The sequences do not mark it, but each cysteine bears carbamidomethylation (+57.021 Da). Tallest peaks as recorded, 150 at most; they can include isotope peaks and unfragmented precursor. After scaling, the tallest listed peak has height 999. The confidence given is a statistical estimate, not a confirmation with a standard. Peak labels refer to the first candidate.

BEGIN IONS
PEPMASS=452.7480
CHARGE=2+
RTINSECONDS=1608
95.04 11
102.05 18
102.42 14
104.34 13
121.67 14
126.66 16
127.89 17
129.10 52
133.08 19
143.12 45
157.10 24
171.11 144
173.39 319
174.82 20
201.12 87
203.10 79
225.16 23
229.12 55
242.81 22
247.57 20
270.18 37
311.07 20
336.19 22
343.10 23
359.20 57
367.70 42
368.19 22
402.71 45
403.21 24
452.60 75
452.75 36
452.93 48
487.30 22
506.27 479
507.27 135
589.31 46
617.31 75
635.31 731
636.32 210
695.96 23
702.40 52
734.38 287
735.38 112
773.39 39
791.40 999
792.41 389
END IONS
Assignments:
203.10: y2 +PS
359.20: y3 +R
506.27: y4 +F
635.31: y5 +E
734.38: y6 +V
367.70: y6^2
791.40: y7 +G
171.11: b2 +LG
270.18: b3 +V
702.40: b6 +EFR
617.31: y5-H2O
773.39: y7-H2O
143.12: a2
452.75: precursor^2
129.10: int GV-CO
157.10: int GV
201.12: int VE-CO
229.12: int VE
102.05: imm. E
368.19: y6^2 M+1
507.27: y4 M+1
636.32: y5 M+1
735.38: y6 M+1
792.41: y7 M+1
Match: LGVEFRPS
Confidence in the match: firm, 99%
Close rivals: -
Mods: none; Elemental formula: C41H65N11O12; Mass error: +0.0 ppm; Explained intensity: 83%; Organism: Ferrimicrobium acidiphilum; Observed mass: 903.481 Da; Peptide ends: one end was not made by the enzyme; Order not shown by the fragments: P7-S8

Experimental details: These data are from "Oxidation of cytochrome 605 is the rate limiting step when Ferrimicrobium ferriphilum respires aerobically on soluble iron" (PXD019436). Taxonomy: Ferrimicrobium acidiphilum DSM 19497. Sample details: run type: fraction series; strain: DSM 19497; material: cells; fraction: basic reverse phase fraction 09. Proteins were digested with trypsin. Fragmentation was carried out by HCD, with Orbitrap Fusion as the instrument.